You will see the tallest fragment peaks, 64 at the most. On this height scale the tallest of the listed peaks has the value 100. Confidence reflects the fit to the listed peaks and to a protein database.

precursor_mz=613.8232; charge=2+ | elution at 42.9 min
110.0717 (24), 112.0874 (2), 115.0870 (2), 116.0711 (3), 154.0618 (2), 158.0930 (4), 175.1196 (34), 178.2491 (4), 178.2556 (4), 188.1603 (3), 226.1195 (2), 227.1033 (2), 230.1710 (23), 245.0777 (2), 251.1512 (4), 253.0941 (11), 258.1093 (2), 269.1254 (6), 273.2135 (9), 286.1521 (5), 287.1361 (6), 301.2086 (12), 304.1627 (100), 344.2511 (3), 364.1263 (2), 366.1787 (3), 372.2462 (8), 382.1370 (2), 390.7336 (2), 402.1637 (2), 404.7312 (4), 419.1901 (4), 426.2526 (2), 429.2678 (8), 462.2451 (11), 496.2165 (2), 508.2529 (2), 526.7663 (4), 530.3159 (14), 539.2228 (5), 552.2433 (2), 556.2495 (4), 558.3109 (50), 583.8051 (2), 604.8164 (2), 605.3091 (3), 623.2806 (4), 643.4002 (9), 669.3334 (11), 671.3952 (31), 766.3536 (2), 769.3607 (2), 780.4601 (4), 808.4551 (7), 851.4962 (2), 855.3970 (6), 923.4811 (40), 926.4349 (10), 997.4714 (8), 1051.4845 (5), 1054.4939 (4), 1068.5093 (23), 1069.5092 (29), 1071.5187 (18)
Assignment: [TMT6plex]-AAGELHDER
P(correct): 99%
Calculated monoisotopic mass: 1225.6254 Da | Precursor mass error: +5.2 ppm | Intensity explained: 78% | Bonds covered: 8 of 8 | Protein's organism: Desulfitobacterium hafniense | Order not shown by the fragments: none
Peaks accounted for: 110.07 (imm H); 112.09 (imm R-NH3); 158.09 (y1-NH3); 175.12 (y1); 230.17 (whole tag); 245.08 (int. DE); 251.15 (int. LH); 253.09 (int. HD); 258.11 (int. AGE); 273.21 (a1); 286.15 (y2-H2O); 287.14 (y2-NH3); 301.21 (b1); 304.16 (y2); 344.25 (a2); 364.13 (int. HDE-H2O); 366.18 (int. LHD); 372.25 (b2); 382.14 (int. HDE); 402.16 (y3-NH3); 404.73 (b6^2); 419.19 (y3); 429.27 (b3); 462.25 (b7^2); 526.77 (b8^2); 530.32 (a4); 539.22 (y4-NH3); 556.25 (y4); 558.31 (b4); 604.82 (precursor-H2O^2); 605.31 (precursor-NH3^2); 643.40 (a5); 669.33 (y5); 671.40 (b5); 780.46 (a6); 808.46 (b6); 855.40 (y7); 923.48 (b7); 926.43 (y8)

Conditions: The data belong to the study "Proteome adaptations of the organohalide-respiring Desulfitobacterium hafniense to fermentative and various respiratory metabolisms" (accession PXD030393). The sample was taken from Desulfitobacterium hafniense DCB-2. Conditions of this sample: strain: DCB-2; material: cells; extract: OFF-Gel peptide fraction; fraction: 02. Proteins were cut into peptides with trypsin. Measured on Orbitrap Fusion Lumos (HCD).